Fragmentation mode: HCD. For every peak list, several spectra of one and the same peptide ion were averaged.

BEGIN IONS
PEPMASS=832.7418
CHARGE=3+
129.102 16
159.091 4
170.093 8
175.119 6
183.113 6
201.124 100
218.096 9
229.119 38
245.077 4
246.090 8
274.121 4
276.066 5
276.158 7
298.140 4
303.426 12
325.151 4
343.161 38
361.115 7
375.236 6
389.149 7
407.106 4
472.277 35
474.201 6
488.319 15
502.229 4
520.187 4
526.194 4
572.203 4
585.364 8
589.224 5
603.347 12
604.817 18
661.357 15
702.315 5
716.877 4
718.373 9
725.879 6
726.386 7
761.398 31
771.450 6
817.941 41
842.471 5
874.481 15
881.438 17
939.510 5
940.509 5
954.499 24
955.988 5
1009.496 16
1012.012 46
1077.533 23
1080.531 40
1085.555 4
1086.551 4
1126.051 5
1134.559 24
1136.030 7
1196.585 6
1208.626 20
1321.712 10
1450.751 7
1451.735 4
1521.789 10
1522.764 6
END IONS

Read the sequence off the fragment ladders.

Precursor m/z 832.7418, charge 3+, neutral mass 2495.204 Da.

y series | from C-terminus | start H2O + H+ (19.018):
y1 175.119: +156.101 = R
y3 375.236: +200.117 = possibly L/I + S, or T + V
y4 488.319: +113.083 = L/I
y5 603.347: +115.028 = D
y6 718.373: +115.026 = D
y7 881.438: +163.065 = Y
y8 1009.496: +128.058 = Q
y9 1080.531: +71.035 = A
y10 1208.626: +128.095 = K
y11 1321.712: +113.086 = L/I
y12 1450.751: +129.039 = E
y13 1521.789: +71.038 = A
The last y ion falls 974.42 short of MH+, which corresponds to unidentified residues

Take a proton (1.007) as the start and read the b series from the N-terminus:
b2 229.119: +228.112 = possibly D + L/I, or E + V, or M + P
b3 343.161: +114.042 = N
b4 474.201: +131.040 = M
b5 589.224: +115.023 = D

From b 589.224, y 1521.789 and the neutral mass: 386.21 = unidentified residues

These steps get as far as (228.112 Da)NMD(386.21 Da)AELKAQYDDL(200.117 Da)R, leaving the gaps open. I and L are not distinguished.

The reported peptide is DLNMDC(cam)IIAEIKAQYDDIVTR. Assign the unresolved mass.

Gap 228.112 -> DL (228.111)
Gap 386.21 -> C(cam)II (386.199)
Gap 200.117 -> VT (200.116)
Peptide mass: 2495.204 Da (calculated).

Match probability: 99%
Assigned peaks: 175.119 is y1, 201.124 is a2, 218.096 is int. NM-CO, 229.119 is b2, 246.090 is int. NM, 274.121 is int. C(cam)I, 276.066 is int. DC(cam), 325.151 is b3-H2O, 343.161 is b3, 361.115 is int. NMD, 375.236 is y3, 389.149 is int. DC(cam)I, 407.106 is int. MDC(cam), 474.201 is b4, 488.319 is y4, 502.229 is int. DC(cam)II, 520.187 is int. MDC(cam)I, 572.203 is b5-NH3, 589.224 is b5, 603.347 is y5, 604.817 is y10++, 661.357 is y11++, 716.877 is y12-H2O++, 718.373 is y6, 725.879 is y12++, 726.386 is y12++ iso1, 761.398 is y13++, 817.941 is y14++, 874.481 is y15++, 881.438 is y7, 954.499 is y16++, 1009.496 is y8, 1012.012 is y17++, 1077.533 is y18++, 1080.531 is y9, 1134.559 is y19++, 1208.626 is y10, 1321.712 is y11, 1450.751 is y12, 1451.735 is y12 iso1, 1521.789 is y13